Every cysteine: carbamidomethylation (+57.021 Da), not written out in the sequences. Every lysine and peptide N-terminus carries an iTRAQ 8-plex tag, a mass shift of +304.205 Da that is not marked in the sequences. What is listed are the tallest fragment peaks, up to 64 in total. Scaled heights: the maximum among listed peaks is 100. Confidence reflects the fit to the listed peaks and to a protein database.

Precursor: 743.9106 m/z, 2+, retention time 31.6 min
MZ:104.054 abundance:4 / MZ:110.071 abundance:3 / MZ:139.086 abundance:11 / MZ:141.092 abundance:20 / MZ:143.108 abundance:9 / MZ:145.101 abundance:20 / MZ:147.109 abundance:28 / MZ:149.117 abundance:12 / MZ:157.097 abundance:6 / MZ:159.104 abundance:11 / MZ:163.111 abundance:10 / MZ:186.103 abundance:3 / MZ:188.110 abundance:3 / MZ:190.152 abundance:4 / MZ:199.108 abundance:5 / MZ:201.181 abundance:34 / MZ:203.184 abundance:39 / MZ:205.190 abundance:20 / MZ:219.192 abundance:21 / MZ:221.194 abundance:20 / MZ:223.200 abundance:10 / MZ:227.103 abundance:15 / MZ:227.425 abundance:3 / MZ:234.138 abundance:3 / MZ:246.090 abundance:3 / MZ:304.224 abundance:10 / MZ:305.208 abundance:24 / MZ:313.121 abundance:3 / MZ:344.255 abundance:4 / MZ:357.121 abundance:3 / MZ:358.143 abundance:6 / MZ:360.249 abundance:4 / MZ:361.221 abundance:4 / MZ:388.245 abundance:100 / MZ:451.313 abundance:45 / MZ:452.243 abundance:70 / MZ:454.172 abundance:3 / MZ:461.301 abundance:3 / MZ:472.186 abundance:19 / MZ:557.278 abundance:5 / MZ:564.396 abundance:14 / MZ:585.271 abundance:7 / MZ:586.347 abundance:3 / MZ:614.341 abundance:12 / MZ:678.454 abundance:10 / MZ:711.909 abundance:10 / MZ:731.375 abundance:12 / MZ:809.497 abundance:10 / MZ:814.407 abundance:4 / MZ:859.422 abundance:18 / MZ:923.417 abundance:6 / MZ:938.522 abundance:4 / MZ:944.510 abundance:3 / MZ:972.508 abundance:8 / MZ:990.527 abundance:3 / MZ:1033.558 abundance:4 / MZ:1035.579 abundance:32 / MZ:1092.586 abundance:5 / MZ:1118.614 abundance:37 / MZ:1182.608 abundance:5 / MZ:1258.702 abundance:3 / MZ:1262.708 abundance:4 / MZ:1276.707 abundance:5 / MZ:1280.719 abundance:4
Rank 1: M(+15.99)PEMNIK, probability 99%
Elemental formula: C50[13C]14H111N15[15N]2O18S2
Monoisotopic mass: 1485.8145 Da
Precursor mass error: -5.3 ppm
Backbone bonds with an ion: 4 of 6
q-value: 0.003
Stretches of unproven order: E3-N5
Fragment matches:
451.313: y1 +K
564.396: y2 +I
938.522: y5 +EMN
1035.579: y6 +P
452.243: b1 +M(+15.99)
923.417: b5
614.341: b3-CH4SO
859.422: b5-CH4SO
972.508: b6-CH4SO
711.909: precursor-CH4SO++
104.054: Imm-M
305.208: intact tag

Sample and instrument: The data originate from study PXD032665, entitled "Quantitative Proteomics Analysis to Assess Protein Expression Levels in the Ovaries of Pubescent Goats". Sample from Capra hircus. Recorded for this sample: strain: Anhui white goat; material: ovary; itraq mix: prepubertal and pubertal ovaries. Protein cleavage by trypsin. Spectrometer: Q Exactive HF.